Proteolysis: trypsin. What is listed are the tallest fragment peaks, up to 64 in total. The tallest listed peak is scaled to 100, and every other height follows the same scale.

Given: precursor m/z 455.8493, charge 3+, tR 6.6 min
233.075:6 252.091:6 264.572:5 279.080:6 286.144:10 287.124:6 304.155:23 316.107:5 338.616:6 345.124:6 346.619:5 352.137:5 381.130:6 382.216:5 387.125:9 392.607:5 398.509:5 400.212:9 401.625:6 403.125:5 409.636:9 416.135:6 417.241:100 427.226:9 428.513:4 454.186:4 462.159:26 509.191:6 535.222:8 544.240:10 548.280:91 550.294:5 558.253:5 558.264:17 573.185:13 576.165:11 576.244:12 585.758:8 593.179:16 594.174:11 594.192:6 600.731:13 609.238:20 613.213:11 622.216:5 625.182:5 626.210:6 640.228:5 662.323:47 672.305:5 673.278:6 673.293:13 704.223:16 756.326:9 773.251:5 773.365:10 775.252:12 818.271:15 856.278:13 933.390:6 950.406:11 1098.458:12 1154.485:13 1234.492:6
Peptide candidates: {"M(ox)MHC(cam)QNMLER": "55%", "MM(ox)HC(cam)QNMLER": "40%"}
Peaks accounted for, taking the likeliest candidate: 279.080: b2, 286.144: y2-H2O, 304.155: y2, 352.137: b3-CH4SO, 400.212: y3-NH3, 409.636: b6²⁺, 416.135: b3, 417.241: y3, 544.240: y8²⁺, 548.280: y4, 576.165: b4, 640.228: b5-CH4SO, 662.323: y5, 704.223: b5, 818.271: b6, 950.406: y7